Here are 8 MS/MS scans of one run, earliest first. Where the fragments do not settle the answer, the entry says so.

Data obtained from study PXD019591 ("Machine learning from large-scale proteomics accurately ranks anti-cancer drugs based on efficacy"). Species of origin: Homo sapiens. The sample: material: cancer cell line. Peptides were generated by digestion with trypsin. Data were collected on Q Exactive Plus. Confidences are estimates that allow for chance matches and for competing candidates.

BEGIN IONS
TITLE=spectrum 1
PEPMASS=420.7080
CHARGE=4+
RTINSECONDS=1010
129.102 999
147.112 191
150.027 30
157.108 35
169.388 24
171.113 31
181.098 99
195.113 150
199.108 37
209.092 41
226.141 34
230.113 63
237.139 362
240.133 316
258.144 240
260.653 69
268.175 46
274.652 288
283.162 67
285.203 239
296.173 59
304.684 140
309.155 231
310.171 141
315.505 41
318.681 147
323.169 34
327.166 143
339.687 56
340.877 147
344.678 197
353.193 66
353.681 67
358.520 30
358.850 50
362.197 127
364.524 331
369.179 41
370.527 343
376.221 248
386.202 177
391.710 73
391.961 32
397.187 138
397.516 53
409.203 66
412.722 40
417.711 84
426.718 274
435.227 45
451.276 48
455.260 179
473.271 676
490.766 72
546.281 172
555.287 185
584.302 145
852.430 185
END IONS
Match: RKPS(+79.97)NASEKEPTQK
Probability: 98%
Calculated mass: 1678.8040 Da
Precursor mass error: -0.6 ppm
Protein's organism: Homo sapiens
Measured neutral mass: 1678.803 Da
Interpreted peaks: y1 = 147.112, y3 = 376.221, y4 = 473.271, y4++ = 237.139, b2 = 285.203, y1-H2O = 129.102, y2-NH3 = 258.144, y4-H2O = 455.260, y5-H2O = 584.302, b2-NH3 = 268.175, b4-H3PO4 = 451.276, b4-H3PO4++ = 226.141, b5-H3PO4++ = 283.162, b6-H3PO4++ = 318.681, b7-H3PO4++ = 362.197, b8-H3PO4 = 852.430, b8-H3PO4++ = 426.718, b9-H3PO4++ = 490.766, b10-H3PO4++ = 555.287, PT-CO internal = 171.113, PT-H2O internal = 181.098, PT internal = 199.108, TQ internal = 230.113, PTQ-H2O internal = 309.155, PTQ internal = 327.166

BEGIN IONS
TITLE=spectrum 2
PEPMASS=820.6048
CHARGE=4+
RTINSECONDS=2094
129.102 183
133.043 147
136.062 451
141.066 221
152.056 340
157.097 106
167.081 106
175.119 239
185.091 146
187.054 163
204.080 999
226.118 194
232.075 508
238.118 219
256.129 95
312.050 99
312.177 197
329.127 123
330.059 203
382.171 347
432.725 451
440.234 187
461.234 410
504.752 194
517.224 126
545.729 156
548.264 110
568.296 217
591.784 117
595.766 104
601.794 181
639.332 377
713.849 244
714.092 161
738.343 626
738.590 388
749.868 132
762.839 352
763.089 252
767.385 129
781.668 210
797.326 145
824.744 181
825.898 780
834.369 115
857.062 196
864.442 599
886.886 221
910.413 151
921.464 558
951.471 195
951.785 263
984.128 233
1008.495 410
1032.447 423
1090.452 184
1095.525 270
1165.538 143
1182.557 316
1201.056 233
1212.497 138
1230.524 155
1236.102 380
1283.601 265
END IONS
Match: C(+57.02)APSAGS(+79.97)PAAAVGRES(+79.97)PGAAATSSSGPQAQQHR
Probability: 80%
Close rivals: C(+57.02)APS(+79.97)AGSPAAAVGRES(+79.97)PGAAATSSSGPQAQQHR (15%)
Localization is not certain.
Protein's organism: Homo sapiens
Measured neutral mass: 3278.390 Da
Interpreted peaks, assuming the first: y1 = 175.119, y2 = 312.177, y3 = 440.234, y4 = 568.296, y5 = 639.332, y6 = 767.385, y7 = 864.442, y7++ = 432.725, y8 = 921.464, y8++ = 461.234, y9 = 1008.495, y9++ = 504.752, y10 = 1095.525, y10++ = 548.264, y11 = 1182.557, y11++ = 591.784, y12 = 1283.601, y17++ = 825.898, y23++ = 1165.538, y24++ = 1201.056, y26+++ = 857.062, y31++++ = 762.839, b2 = 232.075, b3 = 329.127, y26-H3PO4++ = 1236.102, a1 = 133.043, a2 = 204.080, VG-CO internal = 129.102, VG internal = 157.097, PS-H2O internal = 167.081, PS internal = 185.091, PQ internal = 226.118, APS-H2O internal = 238.118, APS internal = 256.129, y31++++ isotope = 763.089

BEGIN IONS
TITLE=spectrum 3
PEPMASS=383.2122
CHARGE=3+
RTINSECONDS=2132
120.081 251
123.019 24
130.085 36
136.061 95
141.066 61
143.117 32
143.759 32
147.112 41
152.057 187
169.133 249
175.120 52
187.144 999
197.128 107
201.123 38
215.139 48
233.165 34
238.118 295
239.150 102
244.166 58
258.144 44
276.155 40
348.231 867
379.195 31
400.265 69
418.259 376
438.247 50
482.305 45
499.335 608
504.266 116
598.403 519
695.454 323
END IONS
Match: TIS(+79.97)APVVRPK
Probability: 98%
Calculated mass: 1146.6162 Da
Precursor mass error: -1.3 ppm
Protein's organism: Homo sapiens
Measured neutral mass: 1146.615 Da
Interpreted peaks: y1 = 147.112, y2 = 244.166, y3 = 400.265, y4 = 499.335, y5 = 598.403, y6 = 695.454, y6++ = 348.231, b2 = 215.139, y1-NH3 = 130.085, y4-NH3 = 482.305, y8-H3PO4++ = 418.259, b2-H2O = 197.128, a2 = 187.144

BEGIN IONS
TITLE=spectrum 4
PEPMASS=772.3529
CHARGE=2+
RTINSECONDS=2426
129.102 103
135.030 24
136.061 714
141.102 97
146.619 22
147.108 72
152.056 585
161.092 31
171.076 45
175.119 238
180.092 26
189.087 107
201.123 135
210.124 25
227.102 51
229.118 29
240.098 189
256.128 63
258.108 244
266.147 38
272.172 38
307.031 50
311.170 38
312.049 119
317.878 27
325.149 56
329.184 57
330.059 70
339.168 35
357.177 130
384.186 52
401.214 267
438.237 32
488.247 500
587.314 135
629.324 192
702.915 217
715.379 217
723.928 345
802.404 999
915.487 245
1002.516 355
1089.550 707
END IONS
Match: TSS(+79.97)VSSISQVSPER
Probability: 98%
Calculated mass: 1542.6927 Da
Precursor mass error: -0.9 ppm
Protein's organism: Homo sapiens
Measured neutral mass: 1542.691 Da
Interpreted peaks: y1 = 175.119, y3 = 401.214, y4 = 488.247, y5 = 587.314, y6 = 715.379, y7 = 802.404, y8 = 915.487, y9 = 1002.516, y10 = 1089.550, b2 = 189.087, y3-NH3 = 384.186, y12-H3PO4++ = 629.324, b2-H2O = 171.076, b3-H3PO4 = 258.108, b4-H3PO4 = 357.177, a2 = 161.092, SI internal = 201.123, PE internal = 227.102, ISQ-H2O internal = 311.170, ISQ internal = 329.184

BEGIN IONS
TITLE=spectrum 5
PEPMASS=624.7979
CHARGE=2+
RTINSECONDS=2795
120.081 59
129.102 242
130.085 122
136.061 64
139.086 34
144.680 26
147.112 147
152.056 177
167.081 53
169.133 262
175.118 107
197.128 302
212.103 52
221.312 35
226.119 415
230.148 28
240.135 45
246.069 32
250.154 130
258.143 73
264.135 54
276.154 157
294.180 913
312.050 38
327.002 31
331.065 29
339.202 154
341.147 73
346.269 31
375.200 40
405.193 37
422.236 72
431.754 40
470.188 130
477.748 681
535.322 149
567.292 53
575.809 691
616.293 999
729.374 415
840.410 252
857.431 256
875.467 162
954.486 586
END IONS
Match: T(+79.97)LPQLPNEEK
Probability: 99%
Calculated mass: 1247.5799 Da
Precursor mass error: +1.1 ppm
Protein's organism: Homo sapiens
Measured neutral mass: 1247.581 Da
Interpreted peaks: y1 = 147.112, y2 = 276.154, y3 = 405.193, y5 = 616.293, y6 = 729.374, y7 = 857.431, y8 = 954.486, y8++ = 477.748, y1-H2O = 129.102, y1-NH3 = 130.085, y2-H2O = 258.143, y7-NH3 = 840.410, b2-H3PO4 = 197.128, b3-H3PO4 = 294.180, b4-H3PO4 = 422.236, b5-H3PO4 = 535.322, b8-H3PO4 = 875.467, parent-H3PO4++ = 575.809, PN internal = 212.103, PQ internal = 226.119, LPQ internal = 339.202, PNE internal = 341.147, PNEE internal = 470.188

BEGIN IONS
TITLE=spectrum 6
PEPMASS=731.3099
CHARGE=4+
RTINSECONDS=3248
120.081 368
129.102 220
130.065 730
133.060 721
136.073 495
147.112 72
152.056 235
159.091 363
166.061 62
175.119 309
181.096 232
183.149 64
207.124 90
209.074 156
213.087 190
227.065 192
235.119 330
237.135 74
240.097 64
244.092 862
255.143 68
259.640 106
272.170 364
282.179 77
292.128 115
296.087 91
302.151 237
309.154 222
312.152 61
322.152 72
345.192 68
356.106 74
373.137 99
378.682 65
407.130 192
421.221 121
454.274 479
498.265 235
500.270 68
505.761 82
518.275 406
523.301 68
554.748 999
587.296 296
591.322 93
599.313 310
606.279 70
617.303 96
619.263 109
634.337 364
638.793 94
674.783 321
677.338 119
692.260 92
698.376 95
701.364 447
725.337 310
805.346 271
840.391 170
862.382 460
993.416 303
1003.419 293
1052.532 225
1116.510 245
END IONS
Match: DQEPDVHYDFEPHVSANAWS(+79.97)PVM(+15.99)R
Probability: 85%
Calculated mass: 2921.2116 Da
Precursor mass error: -0.4 ppm
Protein's organism: Homo sapiens
Measured neutral mass: 2921.210 Da
Interpreted peaks: y1 = 175.119, y2 = 322.152, y3 = 421.221, y4 = 518.275, y4++ = 259.640, b2 = 244.092, b3 = 373.137, b13++ = 805.346, y4-CH4SO = 454.274, y5-H3PO4 = 587.296, y10-H3PO4 = 1116.510, b2-NH3 = 227.065, b3-NH3 = 356.106, immonium F = 120.081, immonium Y = 136.073, immonium W = 159.091

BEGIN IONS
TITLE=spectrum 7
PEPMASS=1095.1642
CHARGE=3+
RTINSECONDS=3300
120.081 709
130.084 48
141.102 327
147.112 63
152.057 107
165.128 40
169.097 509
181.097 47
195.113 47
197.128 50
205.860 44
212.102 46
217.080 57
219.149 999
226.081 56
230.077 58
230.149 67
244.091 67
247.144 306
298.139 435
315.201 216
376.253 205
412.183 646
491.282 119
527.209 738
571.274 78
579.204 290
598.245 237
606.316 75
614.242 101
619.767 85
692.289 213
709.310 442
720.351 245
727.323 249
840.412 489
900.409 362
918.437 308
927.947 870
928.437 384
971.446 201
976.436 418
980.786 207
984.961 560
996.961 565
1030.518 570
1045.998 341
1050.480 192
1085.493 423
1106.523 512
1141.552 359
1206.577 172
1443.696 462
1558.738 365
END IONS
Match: FVPAENDSILMNPAQDGEVQLS(+79.97)QNDDKTK
Probability: 90%
Calculated mass: 3282.4752 Da
Precursor mass error: -1.3 ppm
Protein's organism: Homo sapiens
Measured neutral mass: 3282.471 Da
Interpreted peaks: y1 = 147.112, y3 = 376.253, y4 = 491.282, y5 = 606.316, y6 = 720.351, b2 = 247.144, y1-NH3 = 130.084, y2-H2O = 230.149, y9-H3PO4 = 1030.518, y10-H2O++ = 619.767, y13-H3PO4 = 1443.696, y14-H3PO4 = 1558.738, y17-H3PO4++ = 927.947, y18-H3PO4++ = 984.961, y19-H3PO4++ = 1050.480, a2 = 219.149, PAE internal = 298.139, PAEN internal = 412.183, PAEND internal = 527.209, PAQDGE internal = 598.245, PAENDS internal = 614.242, immonium F = 120.081

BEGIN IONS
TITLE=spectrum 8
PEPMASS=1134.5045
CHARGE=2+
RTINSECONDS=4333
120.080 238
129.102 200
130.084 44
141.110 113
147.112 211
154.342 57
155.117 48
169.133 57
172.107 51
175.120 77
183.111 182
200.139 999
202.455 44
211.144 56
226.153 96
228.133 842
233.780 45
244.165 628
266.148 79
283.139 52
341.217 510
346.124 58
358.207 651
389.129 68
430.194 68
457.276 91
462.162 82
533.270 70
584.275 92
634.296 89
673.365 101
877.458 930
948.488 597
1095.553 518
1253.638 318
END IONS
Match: NLIDSMDQSAFAGFS(+79.97)FVNPK
Probability: 99%
Calculated mass: 2266.9970 Da
Precursor mass error: -1.1 ppm
Protein's organism: Homo sapiens
Measured neutral mass: 2266.994 Da
Interpreted peaks: y1 = 147.112, y2 = 244.165, y3 = 358.207, y4 = 457.276, b2 = 228.133, b3 = 341.217, y1-H2O = 129.102, y1-NH3 = 130.084, y2-H2O = 226.153, y6-H3PO4 = 673.365, y8-H3PO4 = 877.458, y9-H3PO4 = 948.488, y10-H3PO4 = 1095.553, y12-H3PO4 = 1253.638, a2 = 200.139, SMDQ internal = 462.162, immonium F = 120.080